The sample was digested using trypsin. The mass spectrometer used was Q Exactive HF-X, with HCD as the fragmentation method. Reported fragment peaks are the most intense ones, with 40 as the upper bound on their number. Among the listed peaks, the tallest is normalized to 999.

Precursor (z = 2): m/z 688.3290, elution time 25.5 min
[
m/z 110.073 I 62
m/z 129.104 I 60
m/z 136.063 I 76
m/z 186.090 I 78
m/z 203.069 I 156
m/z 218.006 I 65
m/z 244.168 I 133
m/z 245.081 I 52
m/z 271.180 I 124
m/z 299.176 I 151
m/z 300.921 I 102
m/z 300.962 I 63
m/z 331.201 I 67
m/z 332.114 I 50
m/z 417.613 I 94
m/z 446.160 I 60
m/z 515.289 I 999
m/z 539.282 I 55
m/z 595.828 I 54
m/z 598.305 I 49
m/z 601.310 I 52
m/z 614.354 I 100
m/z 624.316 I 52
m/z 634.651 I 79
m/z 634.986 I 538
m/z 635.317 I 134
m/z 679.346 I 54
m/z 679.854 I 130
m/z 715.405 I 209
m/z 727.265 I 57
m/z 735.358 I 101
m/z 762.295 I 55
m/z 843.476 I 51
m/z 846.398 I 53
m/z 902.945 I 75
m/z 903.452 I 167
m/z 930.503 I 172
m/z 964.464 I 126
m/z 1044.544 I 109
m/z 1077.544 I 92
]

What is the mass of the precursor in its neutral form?
Subtract 1.00728 from the m/z and multiply the result by 2: 1374.643 Da.

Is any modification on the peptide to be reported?
No reportable modification.

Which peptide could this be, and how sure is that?
SDENSQTVPSSPK, 0.99

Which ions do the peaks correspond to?
244.17 [y2], 331.20 [y3], 515.29 [y5], 614.35 [y6], 715.41 [y7], 843.48 [y8], 930.50 [y9], 1044.54 [y10], 203.07 [b2], 332.11 [b3], 446.16 [b4], 762.30 [b7], 129.10 [y1-H2O], 245.08 [internal-DE]

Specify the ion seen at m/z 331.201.
m/z: 331.201 | Ion: y3 | Description: the last 3 residues (SPK), charge 1+

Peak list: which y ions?
y2, y3, y5, y6, y7, y8, y9 and y10.

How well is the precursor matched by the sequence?
Referenced to the computed m/z of 688.3204, the error is +12.5 ppm.

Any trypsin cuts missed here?
Zero missed sites.